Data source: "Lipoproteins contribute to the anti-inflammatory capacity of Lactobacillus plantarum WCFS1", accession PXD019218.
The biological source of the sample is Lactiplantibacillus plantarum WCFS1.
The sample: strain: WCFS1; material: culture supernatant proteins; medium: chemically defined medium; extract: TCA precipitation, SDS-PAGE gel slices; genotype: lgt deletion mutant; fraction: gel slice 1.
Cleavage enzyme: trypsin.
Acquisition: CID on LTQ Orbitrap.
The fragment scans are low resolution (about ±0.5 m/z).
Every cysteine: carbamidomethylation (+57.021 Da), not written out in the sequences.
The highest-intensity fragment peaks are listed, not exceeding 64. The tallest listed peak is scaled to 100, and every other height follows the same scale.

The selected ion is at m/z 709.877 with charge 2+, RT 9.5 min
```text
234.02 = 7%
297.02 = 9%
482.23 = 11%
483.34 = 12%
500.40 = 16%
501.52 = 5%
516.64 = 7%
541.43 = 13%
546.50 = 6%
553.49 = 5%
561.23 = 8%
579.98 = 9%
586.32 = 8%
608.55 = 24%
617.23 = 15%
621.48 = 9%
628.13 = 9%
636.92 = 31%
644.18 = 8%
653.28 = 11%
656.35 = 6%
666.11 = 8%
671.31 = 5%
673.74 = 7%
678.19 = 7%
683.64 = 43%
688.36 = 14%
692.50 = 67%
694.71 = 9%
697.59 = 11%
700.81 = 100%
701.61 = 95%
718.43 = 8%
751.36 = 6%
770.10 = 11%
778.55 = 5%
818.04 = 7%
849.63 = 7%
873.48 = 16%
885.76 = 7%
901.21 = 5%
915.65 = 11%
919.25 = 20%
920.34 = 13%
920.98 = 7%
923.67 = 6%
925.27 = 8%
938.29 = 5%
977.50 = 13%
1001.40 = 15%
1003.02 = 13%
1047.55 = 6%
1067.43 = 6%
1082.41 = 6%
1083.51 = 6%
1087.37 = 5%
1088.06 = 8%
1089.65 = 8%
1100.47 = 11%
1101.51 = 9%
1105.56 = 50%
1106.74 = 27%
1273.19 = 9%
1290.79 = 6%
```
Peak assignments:
- parent-H2O++, 700.81
- y(10), 1105.56
- b(12)++, 636.92
- y(10) isotope, 1106.74
- y(11)-H2O++, 608.55
- y(9), 919.25
- b(4), 500.40
- b(8), 873.48
- b(9), 1001.40
- y(11)++, 617.23
- y(9) isotope, 920.34
- b(4)-NH3, 483.34
- b(4)-H2O, 482.23
- b(10), 1100.47
- b(3)-NH3, 297.02
- b(10) isotope, 1101.51
- y(7), 718.43
- y(5), 546.50
- b(10)-NH3, 1083.51
- b(10)-H2O, 1082.41
- y(10)++, 553.49
- b(4) isotope, 501.52
Call: NAKWSNGDKVTAK 99%
Modified residues: none; Formula: C61H99N19O20; Intensity explained: 44%; Bond coverage: 8 of 12; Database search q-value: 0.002; Taxon: Lactiplantibacillus plantarum